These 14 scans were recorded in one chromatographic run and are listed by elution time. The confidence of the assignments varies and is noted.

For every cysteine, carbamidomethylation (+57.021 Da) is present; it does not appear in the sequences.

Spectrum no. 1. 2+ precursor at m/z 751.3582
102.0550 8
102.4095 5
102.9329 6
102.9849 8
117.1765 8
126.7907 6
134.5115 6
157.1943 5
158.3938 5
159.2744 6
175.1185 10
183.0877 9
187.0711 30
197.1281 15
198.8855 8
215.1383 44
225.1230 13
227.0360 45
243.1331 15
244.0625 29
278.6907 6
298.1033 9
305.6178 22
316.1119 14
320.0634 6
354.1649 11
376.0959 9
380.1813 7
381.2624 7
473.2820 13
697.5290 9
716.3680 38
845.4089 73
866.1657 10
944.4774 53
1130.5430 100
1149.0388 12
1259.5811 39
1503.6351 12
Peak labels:
  175.1185 y1 +R
  473.2820 y3 +QK(ac)
  716.3680 y5 +NE
  845.4089 y6 +E
  944.4774 y7 +V
  1130.5430 y9 +GE
  1259.5811 y10 +E
  243.1331 b2 +EL
  225.1230 b2-H2O
  354.1649 b3-H2O
  102.0550 a1
  215.1383 a2
  187.0711 internal EG
  298.1033 internal EGE-H2O
  316.1119 internal EGE
Peptide: ELEGEVENEQK(ac)R
Estimated confidence: high, 99%
Intensity explained: 64%
Precursor neutral mass: 1500.702 Da
Residues the ladder does not order: E1-L2, G4-E5, N8-E9, Q10-K11

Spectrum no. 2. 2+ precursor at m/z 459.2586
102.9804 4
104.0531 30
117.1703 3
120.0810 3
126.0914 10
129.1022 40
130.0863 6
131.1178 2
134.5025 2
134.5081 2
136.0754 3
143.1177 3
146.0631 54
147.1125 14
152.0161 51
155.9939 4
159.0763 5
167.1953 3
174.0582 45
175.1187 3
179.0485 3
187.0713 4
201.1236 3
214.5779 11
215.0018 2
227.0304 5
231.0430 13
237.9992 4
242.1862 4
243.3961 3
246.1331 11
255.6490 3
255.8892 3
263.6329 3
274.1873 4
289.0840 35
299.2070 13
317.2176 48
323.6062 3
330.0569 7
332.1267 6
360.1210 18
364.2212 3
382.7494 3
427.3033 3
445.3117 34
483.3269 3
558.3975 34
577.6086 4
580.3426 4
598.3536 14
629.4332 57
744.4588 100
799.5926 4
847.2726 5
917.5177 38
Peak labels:
  147.1125 y1 +K
  317.2176 y2 +K(ac)
  445.3117 y3 +K
  558.3975 y4 +I
  629.4332 y5 +A
  744.4588 y6 +D
  174.0582 b1 +(ac)-M
  289.0840 b2 +D
  360.1210 b3 +A
  129.1022 y1-H2O
  130.0863 y1-NH3
  299.2070 y2-H2O
  427.3033 y3-H2O
  364.2212 y6-NH3++
  146.0631 a1
  332.1267 a3
  159.0763 internal DA-CO
  187.0713 internal DA
  242.1862 internal IK
  483.3269 internal AIKK(ac)
  104.0531 imm. M
  126.0914 imm. K(ac)-NH3
  143.1177 imm. K(ac)
Peptide: (ac)-MDAIKK(ac)K
Estimated confidence: high, 99%
Intensity explained: 71%
Precursor neutral mass: 916.503 Da
Residues the ladder does not order: none

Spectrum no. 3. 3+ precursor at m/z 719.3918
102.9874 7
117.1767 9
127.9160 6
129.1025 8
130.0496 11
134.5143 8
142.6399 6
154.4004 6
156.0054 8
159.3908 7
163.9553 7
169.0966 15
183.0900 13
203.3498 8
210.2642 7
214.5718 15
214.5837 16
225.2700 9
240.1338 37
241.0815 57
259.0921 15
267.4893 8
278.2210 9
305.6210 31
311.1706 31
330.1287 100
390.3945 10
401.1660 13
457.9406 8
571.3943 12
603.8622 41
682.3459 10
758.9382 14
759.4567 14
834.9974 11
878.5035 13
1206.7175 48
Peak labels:
  571.3943 y5
  1206.7175 y11
  603.8622 y11++
  758.9382 y15++
  878.5035 y18++ +PAA
  130.0496 b1 +(ac)-S
  259.0921 b2 +E
  330.1287 b3 +A
  401.1660 b4 +A
  129.1025 y1-H2O
  241.0815 b2-H2O
  169.0966 internal AP
  240.1338 internal AAP
  311.1706 internal AAPA
Peptide: (ac)-SEAAPAAPAAAPPAEK(ac)APAKKK
Estimated confidence: medium, 65%
Next best: (ac)-SEAAPAAPAAAPPAEKAPAK(ac)KK (very low, 10%); (ac)-SEAAPAAPAAAPPAEKAPAKK(ac)K (very low, 10%)
Localization is not certain.
Species: Mus musculus
Precursor neutral mass: 2155.154 Da

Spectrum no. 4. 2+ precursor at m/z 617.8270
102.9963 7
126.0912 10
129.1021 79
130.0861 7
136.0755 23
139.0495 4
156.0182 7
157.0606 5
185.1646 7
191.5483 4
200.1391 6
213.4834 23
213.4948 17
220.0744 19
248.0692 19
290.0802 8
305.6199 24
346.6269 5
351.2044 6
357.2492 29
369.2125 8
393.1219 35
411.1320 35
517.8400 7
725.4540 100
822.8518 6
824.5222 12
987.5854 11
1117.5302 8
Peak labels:
  357.2492 y3 +PIK
  725.4540 y6 +PTK(ac)
  824.5222 y7 +V
  987.5854 y8 +Y
  248.0692 b2 +CS
  411.1320 b3 +Y
  129.1021 y1-H2O
  130.0861 y1-NH3
  393.1219 b3-H2O
  220.0744 a2
  351.2044 internal PTK(ac)-H2O
  369.2125 internal PTK(ac)
  126.0912 imm. K(ac)-NH3
  136.0755 imm. Y
Peptide: CSYVPTK(ac)PIK
Estimated confidence: fairly high, 90%
Intensity explained: 74%
Species: Mus musculus
Precursor neutral mass: 1233.639 Da
Residues the ladder does not order: C1-S2, P5-K7, P8-K10

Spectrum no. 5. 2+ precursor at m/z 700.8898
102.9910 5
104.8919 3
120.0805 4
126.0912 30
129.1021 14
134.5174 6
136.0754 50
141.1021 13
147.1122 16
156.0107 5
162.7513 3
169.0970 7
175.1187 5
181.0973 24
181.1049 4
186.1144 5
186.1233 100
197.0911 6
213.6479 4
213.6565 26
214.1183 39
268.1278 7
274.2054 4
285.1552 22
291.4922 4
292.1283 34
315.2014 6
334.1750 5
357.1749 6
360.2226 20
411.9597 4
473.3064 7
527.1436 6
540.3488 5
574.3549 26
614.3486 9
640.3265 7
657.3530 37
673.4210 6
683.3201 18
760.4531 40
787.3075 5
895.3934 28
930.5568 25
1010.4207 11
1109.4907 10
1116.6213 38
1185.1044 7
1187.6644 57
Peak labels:
  147.1122 y1 +K
  360.2226 y3 +NV
  473.3064 y4 +I
  574.3549 y5 +T
  673.4210 y6 +V
  760.4531 y7 +S
  930.5568 y8 +K(ac)
  1116.6213 y10 +GE
  1187.6644 y11 +A
  214.1183 b2 +NV
  285.1552 b3 +A
  129.1021 y1-H2O
  197.0911 b2-NH3
  268.1278 b3-NH3
  186.1233 a2
  357.1749 internal GEK(ac)
  126.0912 imm. K(ac)-NH3
Peptide: NVAGEK(ac)SVTINVK
Estimated confidence: high, 99%
Intensity explained: 56%
Species: Mus musculus
Precursor neutral mass: 1399.765 Da
Residues the ladder does not order: N1-V2, G4-E5, N11-V12

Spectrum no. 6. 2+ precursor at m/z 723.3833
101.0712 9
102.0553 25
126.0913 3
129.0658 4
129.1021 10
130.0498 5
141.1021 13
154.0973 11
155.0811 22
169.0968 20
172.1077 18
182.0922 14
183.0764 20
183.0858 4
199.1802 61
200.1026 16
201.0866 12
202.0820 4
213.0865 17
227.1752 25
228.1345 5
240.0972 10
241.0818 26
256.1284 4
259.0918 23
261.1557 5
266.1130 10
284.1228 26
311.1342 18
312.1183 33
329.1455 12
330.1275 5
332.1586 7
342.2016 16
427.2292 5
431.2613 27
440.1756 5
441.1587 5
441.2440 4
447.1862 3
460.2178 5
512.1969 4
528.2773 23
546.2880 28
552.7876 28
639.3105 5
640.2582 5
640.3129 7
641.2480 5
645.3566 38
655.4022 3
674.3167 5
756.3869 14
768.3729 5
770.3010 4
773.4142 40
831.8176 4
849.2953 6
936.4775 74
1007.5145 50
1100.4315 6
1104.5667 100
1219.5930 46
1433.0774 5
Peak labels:
  261.1557 y3 +GGK
  431.2613 y4 +K(ac)
  546.2880 y5 +D
  645.3566 y6 +V
  773.4142 y7 +Q
  936.4775 y8 +Y
  1007.5145 y9 +A
  1104.5667 y10 +P
  552.7876 y10++
  1219.5930 y11 +D
  227.1752 b2 +IL
  342.2016 b3 +D
  129.1021 y1-H2O
  528.2773 y5-H2O
  756.3869 y7-NH3
  199.1802 a2
  141.1021 internal PA-CO
  169.0968 internal PA
  213.0865 internal DP
  228.1345 internal QV
  284.1228 internal DPA
  332.1586 internal PAY
  447.1862 internal DPAY
  460.2178 internal PAYQ
  674.3167 internal PAYQVD
  101.0712 imm. Q
  126.0913 imm. K(ac)-NH3
Peptide: ILDPAYQVDK(ac)GGK
Estimated confidence: fairly high, 95%
Intensity explained: 65%
Species: Mus musculus
Precursor neutral mass: 1444.752 Da
Residues the ladder does not order: G11-K13

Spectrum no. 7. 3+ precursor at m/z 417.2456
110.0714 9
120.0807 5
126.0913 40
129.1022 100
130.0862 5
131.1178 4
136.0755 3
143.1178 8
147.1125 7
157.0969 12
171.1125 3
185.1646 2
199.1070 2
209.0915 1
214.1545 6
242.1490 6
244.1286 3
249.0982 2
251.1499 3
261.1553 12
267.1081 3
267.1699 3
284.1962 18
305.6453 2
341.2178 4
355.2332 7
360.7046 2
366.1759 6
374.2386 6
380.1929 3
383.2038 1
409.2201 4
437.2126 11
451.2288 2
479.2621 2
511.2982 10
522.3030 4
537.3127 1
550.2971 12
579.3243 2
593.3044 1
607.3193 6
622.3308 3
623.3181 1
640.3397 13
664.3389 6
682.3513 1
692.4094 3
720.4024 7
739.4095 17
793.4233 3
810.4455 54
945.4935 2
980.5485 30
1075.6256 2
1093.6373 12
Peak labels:
  147.1125 y1 +K
  261.1553 y2 +N
  374.2386 y3 +I
  511.2982 y4 +H
  640.3397 y5 +E
  739.4095 y6 +V
  810.4455 y7 +A
  980.5485 y8 +K(ac)
  1093.6373 y9 +L
  157.0969 b2 +GV
  130.0862 y1-NH3
  244.1286 y2-NH3
  622.3308 y5-H2O
  623.3181 y5-NH3
  793.4233 y7-NH3
  1075.6256 y9-H2O
  129.1022 a2
  171.1125 internal AV
  214.1545 internal K(ac)A-CO
  242.1490 internal K(ac)A
  249.0982 internal EH-H2O
  251.1499 internal HI
  267.1081 internal EH
  284.1962 internal LK(ac)
  341.2178 internal K(ac)AV
  355.2332 internal LK(ac)A
  366.1759 internal VEH
  380.1929 internal EHI
  437.2126 internal AVEH
  479.2621 internal VEHI
  110.0714 imm. H
  126.0913 imm. K(ac)-NH3
  143.1178 imm. K(ac)
Peptide: GVLK(ac)AVEHINK
Estimated confidence: high, 99%
Intensity explained: 85%
Species: Mus musculus
Precursor neutral mass: 1248.715 Da
Residues the ladder does not order: G1-V2

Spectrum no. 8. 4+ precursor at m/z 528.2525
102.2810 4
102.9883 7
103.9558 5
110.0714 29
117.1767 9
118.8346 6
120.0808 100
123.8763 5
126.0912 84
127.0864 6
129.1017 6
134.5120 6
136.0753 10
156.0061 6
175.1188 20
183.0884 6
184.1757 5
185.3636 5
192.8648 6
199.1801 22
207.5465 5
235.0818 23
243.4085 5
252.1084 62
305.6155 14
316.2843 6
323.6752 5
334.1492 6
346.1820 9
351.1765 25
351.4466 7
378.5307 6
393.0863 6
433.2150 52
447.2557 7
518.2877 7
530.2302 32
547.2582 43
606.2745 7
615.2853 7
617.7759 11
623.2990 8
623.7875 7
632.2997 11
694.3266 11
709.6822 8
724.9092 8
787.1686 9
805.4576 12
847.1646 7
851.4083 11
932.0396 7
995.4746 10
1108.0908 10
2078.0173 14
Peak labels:
  175.1188 y1 +R
  346.1820 y3 +GN
  433.2150 y4 +S
  547.2582 y5 +N
  694.3266 y6 +F
  252.1084 b2 +NH
  351.1765 b3 +V
  851.4083 b8
  623.7875 b13++
  530.2302 y5-NH3
  235.0818 b2-NH3
  334.1492 b3-NH3
  110.0714 imm. H
  120.0808 imm. F
  126.0912 imm. K(ac)-NH3
Peptide: NHVAGQMLHGGGSK(ac)FNSGNR
Estimated confidence: fairly high, 90%
Intensity explained: 62%
Species: Mus musculus
Precursor neutral mass: 2108.981 Da
Residues the ladder does not order: N1-H2, A4-L8, H9-S13, G18-N19

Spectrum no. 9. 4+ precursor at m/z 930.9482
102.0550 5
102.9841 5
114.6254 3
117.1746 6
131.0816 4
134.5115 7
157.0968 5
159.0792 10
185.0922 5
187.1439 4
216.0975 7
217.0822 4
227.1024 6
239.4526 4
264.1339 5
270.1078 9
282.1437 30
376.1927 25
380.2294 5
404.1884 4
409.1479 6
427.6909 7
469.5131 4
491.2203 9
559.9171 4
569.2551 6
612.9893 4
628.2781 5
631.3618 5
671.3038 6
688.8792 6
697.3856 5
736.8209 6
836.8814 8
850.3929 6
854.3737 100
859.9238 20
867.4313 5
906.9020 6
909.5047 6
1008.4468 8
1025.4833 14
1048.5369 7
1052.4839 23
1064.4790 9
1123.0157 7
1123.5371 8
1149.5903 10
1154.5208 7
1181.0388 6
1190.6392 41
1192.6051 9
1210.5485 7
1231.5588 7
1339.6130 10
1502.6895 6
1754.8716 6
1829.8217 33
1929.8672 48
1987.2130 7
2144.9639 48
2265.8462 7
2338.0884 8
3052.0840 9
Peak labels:
  376.1927 y4
  491.2203 y5 +D
  628.2781 y6 +H
  854.3737 y8 +PE
  427.6909 y8++
  850.3929 y15++
  569.2551 b6
  270.1078 b3-H2O
  131.0816 a2
  264.1339 internal PPS-H2O
  282.1437 internal PPS
  102.0550 imm. E
Peptide: ASEPPSPPGK(ac)VTLTDVSQTSASLMWEKPEHDGGSR
Estimated confidence: low, 50%
Next best: ASEPPSPPGKVTLTDVSQTSASLMWEK(ac)PEHDGGSR (very low, 10%)
Localization is not certain.
Precursor neutral mass: 3719.764 Da

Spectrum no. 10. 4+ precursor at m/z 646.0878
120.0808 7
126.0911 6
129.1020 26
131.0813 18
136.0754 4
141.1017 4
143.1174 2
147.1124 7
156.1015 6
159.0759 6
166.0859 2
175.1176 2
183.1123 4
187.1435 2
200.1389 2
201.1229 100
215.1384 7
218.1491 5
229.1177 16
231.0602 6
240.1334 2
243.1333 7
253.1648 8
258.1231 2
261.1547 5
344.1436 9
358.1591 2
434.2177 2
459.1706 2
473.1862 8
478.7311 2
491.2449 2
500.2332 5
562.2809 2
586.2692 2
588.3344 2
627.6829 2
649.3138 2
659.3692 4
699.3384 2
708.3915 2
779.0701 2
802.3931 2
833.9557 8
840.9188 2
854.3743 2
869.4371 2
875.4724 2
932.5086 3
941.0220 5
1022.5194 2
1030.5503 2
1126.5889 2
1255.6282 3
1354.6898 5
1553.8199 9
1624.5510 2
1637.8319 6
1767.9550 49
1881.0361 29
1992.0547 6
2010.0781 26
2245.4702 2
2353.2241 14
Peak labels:
  147.1124 y1 +K
  261.1547 y2 +N
  131.0813 y2++
  491.2449 y4 +TE
  562.2809 y5 +A
  699.3384 y6 +H
  869.4371 y7 +K(ac)
  1126.5889 y9 +KE
  1255.6282 y10 +E
  1354.6898 y11 +V
  1553.8199 y13 +AK
  833.9557 y14++ +L
  1767.9550 y15 +T
  1881.0361 y16 +L
  941.0220 y16++
  627.6829 y16+++
  2010.0781 y17 +E
  708.3915 y18+++ +L
  2353.2241 y20 +DD
  229.1177 b2 +DI
  344.1436 b3 +D
  459.1706 b4 +D
  129.1020 y1-H2O
  875.4724 y15-H2O++
  932.5086 y16-NH3++
  1992.0547 y17-H2O
  201.1229 a2
  187.1435 internal LT-CO
  200.1389 internal AK
  215.1384 internal LT
  231.0602 internal DD
  243.1333 internal LE
  358.1591 internal DLE
  473.1862 internal DDLE
  126.0911 imm. K(ac)-NH3
  143.1174 imm. K(ac)
Peptide: DIDDLELTLAKVEKEK(ac)HATENK
Estimated confidence: fairly high, 85%
Next best: DIDDLELTLAKVEK(ac)EKHATENK (very low, 15%)
Localization is not certain.
Intensity explained: 81%
Precursor neutral mass: 2580.322 Da
Residues the ladder does not order: D1-I2, A10-K11, K14-E15, T19-E20

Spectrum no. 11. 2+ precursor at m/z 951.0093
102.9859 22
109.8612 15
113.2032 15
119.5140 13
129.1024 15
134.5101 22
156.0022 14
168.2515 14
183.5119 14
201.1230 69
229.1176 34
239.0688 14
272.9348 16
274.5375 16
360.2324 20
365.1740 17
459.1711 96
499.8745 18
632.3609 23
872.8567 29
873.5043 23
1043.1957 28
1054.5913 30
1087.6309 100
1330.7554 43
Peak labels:
  632.3609 y5
  873.5043 y7 +AK(ac)
  1087.6309 y9 +TL
  229.1176 b2 +DI
  459.1711 b4 +DD
  129.1024 y1-H2O
  201.1230 a2
Peptide: DIDDLELTLAK(ac)VEKEK
Estimated confidence: fairly high, 85%
Intensity explained: 50%
Precursor neutral mass: 1900.004 Da
Residues the ladder does not order: D1-I2, L5-L7, T8-L9, A10-K11, V12-K16

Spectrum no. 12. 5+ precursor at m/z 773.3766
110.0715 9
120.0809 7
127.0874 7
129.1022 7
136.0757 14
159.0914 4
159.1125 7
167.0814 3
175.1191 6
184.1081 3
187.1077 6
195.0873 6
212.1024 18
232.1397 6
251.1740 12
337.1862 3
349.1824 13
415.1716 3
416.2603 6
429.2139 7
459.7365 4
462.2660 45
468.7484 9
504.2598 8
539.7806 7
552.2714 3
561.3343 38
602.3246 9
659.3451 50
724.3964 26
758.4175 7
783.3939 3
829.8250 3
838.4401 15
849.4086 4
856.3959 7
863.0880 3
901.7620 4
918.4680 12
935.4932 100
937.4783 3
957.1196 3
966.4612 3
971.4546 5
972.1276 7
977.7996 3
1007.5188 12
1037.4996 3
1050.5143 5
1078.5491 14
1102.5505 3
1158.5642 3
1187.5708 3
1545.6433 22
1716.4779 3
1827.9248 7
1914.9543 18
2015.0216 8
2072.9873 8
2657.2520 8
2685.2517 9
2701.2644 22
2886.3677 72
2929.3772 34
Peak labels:
  175.1191 y1 +R
  349.1824 y3 +SS
  462.2660 y4 +L
  561.3343 y5 +V
  724.3964 y6 +Y
  838.4401 y7 +N
  935.4932 y8 +P
  1050.5143 y9 +D
  195.0873 b2 +HG
  415.1716 b4 +GY
  856.3959 b8
  2072.9873 b18
  918.4680 y8-NH3
  459.7365 y8-NH3++
  552.2714 b10-H2O++
  971.4546 b17-NH3++
  184.1081 internal PN-CO
  212.1024 internal PN
  110.0715 imm. H
  136.0757 imm. Y
Peptide: HGGYKPTDKHKTDLNHENLK(ac)GGDDLDPNYVLSSR
Estimated confidence: low, 60%
Next best: HGGYKPTDKHK(ac)TDLNHENLKGGDDLDPNYVLSSR (very low, 20%); HGGYKPTDK(ac)HKTDLNHENLKGGDDLDPNYVLSSR (very low, 10%)
Localization is not certain.
Species: Mus musculus
Precursor neutral mass: 3861.847 Da

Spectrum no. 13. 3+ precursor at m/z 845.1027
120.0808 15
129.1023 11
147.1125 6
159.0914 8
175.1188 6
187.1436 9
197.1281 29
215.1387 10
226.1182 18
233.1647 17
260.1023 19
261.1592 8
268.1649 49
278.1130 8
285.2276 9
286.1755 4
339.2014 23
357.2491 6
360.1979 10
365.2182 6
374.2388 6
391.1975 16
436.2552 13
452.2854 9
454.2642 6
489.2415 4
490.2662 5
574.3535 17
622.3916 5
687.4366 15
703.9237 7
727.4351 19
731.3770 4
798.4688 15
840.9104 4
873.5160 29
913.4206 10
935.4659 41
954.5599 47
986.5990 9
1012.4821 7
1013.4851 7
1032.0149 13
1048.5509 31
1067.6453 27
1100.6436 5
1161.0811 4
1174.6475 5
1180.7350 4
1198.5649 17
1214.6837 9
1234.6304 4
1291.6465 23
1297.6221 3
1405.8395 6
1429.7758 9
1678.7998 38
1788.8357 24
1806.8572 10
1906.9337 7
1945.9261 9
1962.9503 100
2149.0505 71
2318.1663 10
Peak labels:
  175.1188 y1 +R
  360.1979 y3 +QG
  489.2415 y4 +E
  731.3770 y6 +NK
  935.4659 y8 +GF
  1048.5509 y9 +L
  1234.6304 y10 +W
  1291.6465 y11 +G
  1678.7998 y15
  1806.8572 y16 +Q
  1962.9503 y18 +GV
  2149.0505 y20 +SV
  215.1387 b2 +LT
  286.1755 b3 +A
  727.4351 b8
  1788.8357 y16-H2O
  1945.9261 y18-NH3
  197.1281 b2-H2O
  268.1649 b3-H2O
  454.2642 b5-H2O
  187.1436 a2
  120.0808 imm. F
  159.0914 imm. W
Peptide: LTAVSVGVQGSGWGWLGFNKEQGR
Estimated confidence: high, 99%
Intensity explained: 53%
Species: Mus musculus
Precursor neutral mass: 2532.286 Da
Residues the ladder does not order: L1-T2, S5-V6, G7-V8, G10-W13, G17-F18, N19-K20, Q22-G23
Likely co-fragmented peptide: IFNTNNLWISLGAVK [z=2] - y1 147.1125, b2 261.1592, y4 374.2388, y6 574.3535, y7 687.4366, y8 873.5160, y9 986.5990, y10 1100.6436, y11 1214.6837, y13 1429.7758

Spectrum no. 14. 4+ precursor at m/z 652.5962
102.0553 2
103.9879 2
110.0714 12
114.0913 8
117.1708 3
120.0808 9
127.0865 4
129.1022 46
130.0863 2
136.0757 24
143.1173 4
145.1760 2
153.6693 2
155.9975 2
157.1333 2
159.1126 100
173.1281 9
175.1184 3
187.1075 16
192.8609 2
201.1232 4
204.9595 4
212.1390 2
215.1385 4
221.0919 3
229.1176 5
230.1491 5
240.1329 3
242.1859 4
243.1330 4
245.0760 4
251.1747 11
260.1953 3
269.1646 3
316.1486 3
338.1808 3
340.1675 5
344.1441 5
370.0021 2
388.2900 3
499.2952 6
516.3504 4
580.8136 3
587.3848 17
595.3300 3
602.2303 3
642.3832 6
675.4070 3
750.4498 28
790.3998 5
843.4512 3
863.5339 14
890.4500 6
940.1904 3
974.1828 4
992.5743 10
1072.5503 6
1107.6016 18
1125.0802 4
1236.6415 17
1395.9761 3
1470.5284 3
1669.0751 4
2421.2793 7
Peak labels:
  260.1953 y2 +LK
  388.2900 y3 +K
  516.3504 y4 +Q
  587.3848 y5 +A
  750.4498 y6 +Y
  863.5339 y7 +L
  992.5743 y8 +E
  1107.6016 y9 +D
  1236.6415 y10 +E
  790.3998 y13++ +DDL
  890.4500 y15++ +SI
  580.8136 y19++++
  2421.2793 y20 +T
  187.1075 b2 +SV
  129.1022 y1-H2O
  130.0863 y1-NH3
  242.1859 y2-H2O
  159.1126 a2
  173.1281 internal VT-CO
  201.1232 internal VT
  215.1385 internal LE-CO
  229.1176 internal ID
  243.1330 internal LE
  245.0760 internal ED
  316.1486 internal SID
  344.1441 internal IDD
  102.0553 imm. E
  136.0757 imm. Y
  143.1173 imm. K(ac)
Peptide: SVTK(ac)LEKSIDDLEDELYAQKLK
Estimated confidence: low, 55%
Next best: SVTKLEK(ac)SIDDLEDELYAQKLK (low, 45%)
Localization is not certain.
Species: Mus musculus
Precursor neutral mass: 2606.356 Da

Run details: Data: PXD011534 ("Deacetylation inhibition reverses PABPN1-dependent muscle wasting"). Organism of origin: Mus musculus. Muscle protein reduced (DTT), alkylated (IAA), trypsin-digested; acetyl-lysine peptides enriched with PTMScan immunoaffinity beads, C18 cleanup; one-hour gradient on Q Exactive HF, technical duplicates. Conditions of this sample: genotype: PABPN1 knockdown (shRNA); extract: acetyl-lysine peptide enrichment. Digestion protease: trypsin.